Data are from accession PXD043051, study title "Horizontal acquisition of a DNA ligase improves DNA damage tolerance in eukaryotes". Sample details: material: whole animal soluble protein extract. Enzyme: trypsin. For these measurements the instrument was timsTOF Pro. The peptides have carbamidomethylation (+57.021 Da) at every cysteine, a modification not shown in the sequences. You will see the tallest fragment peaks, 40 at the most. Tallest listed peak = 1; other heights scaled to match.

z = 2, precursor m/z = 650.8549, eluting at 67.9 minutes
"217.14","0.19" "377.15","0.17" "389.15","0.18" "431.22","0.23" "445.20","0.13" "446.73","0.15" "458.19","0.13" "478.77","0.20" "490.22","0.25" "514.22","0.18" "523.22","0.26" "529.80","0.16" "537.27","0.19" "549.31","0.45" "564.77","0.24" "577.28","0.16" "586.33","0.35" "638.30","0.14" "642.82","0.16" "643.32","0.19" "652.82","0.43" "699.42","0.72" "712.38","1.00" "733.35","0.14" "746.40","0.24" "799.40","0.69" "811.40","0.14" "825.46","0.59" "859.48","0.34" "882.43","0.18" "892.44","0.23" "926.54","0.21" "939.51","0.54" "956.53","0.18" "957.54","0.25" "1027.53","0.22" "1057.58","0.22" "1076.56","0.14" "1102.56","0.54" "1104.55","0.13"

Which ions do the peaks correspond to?
549.31 → y4
712.38 → y5
825.46 → y6
1102.56 → y8

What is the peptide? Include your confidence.
VVYNLYIFNR
Confidence in the match: almost certain

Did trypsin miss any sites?
No missed cleavages.